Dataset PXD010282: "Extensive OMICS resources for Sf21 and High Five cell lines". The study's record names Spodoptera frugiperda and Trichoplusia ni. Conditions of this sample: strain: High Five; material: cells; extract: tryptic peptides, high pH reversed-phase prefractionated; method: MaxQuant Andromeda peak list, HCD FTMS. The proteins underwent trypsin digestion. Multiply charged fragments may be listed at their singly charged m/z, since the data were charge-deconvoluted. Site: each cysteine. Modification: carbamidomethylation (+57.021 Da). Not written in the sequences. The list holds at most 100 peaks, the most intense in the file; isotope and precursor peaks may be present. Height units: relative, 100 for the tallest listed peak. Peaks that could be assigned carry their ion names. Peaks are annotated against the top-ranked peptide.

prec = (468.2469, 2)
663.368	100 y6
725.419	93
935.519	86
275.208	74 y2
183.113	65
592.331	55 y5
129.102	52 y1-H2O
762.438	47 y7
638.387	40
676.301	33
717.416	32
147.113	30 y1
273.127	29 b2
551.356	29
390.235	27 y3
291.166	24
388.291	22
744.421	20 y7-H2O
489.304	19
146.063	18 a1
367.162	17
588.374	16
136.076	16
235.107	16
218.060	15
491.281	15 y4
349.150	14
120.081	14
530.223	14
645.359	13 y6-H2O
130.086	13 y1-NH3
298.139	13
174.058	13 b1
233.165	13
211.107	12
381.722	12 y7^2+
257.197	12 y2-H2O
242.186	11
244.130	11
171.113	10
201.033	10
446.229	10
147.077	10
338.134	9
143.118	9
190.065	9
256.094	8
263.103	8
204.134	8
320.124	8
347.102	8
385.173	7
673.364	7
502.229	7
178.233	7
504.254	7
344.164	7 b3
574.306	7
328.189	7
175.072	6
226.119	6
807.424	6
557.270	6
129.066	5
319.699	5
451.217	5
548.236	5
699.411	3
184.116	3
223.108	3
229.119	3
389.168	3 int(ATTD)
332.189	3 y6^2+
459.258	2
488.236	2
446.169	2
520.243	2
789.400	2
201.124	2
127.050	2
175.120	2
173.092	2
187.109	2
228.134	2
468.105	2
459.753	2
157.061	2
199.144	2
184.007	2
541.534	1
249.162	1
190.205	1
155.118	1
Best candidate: (ac)-MVATTDKK
Conf.: very high, 99%
PTMs: acetylation on the N-terminus
Molecular formula: C39H70N10O14S
Mass error: -0.1 ppm
Intensity explained: 38%
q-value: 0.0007
Observed mass: 934.479 Da